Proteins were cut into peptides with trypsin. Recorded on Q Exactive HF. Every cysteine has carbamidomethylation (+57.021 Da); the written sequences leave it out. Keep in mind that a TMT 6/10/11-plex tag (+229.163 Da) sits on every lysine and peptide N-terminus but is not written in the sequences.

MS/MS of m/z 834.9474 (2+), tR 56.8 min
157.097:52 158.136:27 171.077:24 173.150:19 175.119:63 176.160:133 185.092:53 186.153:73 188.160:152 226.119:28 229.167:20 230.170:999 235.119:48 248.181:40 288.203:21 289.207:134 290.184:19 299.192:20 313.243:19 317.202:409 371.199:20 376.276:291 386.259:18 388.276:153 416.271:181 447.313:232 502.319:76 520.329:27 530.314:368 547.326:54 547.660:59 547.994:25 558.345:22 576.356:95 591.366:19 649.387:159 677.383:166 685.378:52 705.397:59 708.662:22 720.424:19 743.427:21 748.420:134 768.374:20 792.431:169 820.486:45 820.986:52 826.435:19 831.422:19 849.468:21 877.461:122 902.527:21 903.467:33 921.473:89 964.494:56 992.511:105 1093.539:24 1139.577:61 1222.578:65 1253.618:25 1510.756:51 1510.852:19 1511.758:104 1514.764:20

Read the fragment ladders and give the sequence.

Charge 2+ and m/z 834.9474 put the neutral mass of the precursor at 1667.880 Da.

y ladder (C-terminus first), start = water + proton (19.018):
y1 376.276: +357.258 = K(+229.16)
y2 447.313: +71.037 = A
y3 576.356: +129.043 = E
y4 705.397: +129.041 = E
y5 792.431: +87.034 = S
y6 921.473: +129.042 = E
y7 992.511: +71.038 = A
y8 1139.577: +147.066 = F
y9 1253.618: +114.041 = N
Gap from the last y ion to MH+: 415.27 = a gap that fits S + V, after taking off the terminal +229.16 (order open)

Reading from the N-terminal end, the b series starts at a proton (1.007):
b1 317.202: +316.195 = S with the terminal +229.16
b2 416.271: +99.069 = V
b3 530.314: +114.043 = N
b4 677.383: +147.069 = F
b5 748.420: +71.037 = A
b6 877.461: +129.041 = E
b7 964.494: +87.033 = S
b8 1093.539: +129.045 = E
b9 1222.578: +129.039 = E
Spacing between the final b ion and MH+ minus water: 428.30 = a gap that fits A + K(+229.16) (order open)

Calculated mass 1667.877 Da; matched peptide SVNFAESEEAK.

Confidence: 0.99
Marked peaks: 230.170 = intact tag, 317.202 = b1, 530.314 = b3, 376.276 = y1, 447.313 = y2, 416.271 = b2, 792.431 = y5, 677.383 = b4, 649.387 = a4, 388.276 = a2, 748.420 = b5, 289.207 = a1, 877.461 = b6, 992.511 = y7, 576.356 = y3, 921.473 = y6, 502.319 = a3, 1222.578 = b9, 1139.577 = y8, 705.397 = y4, 964.494 = b7, 903.467 = y6-H2O, 1253.618 = y9, 1093.539 = b8, 558.345 = y3-H2O, 849.468 = a6, 826.435 = precursor-NH3++, 720.424 = a5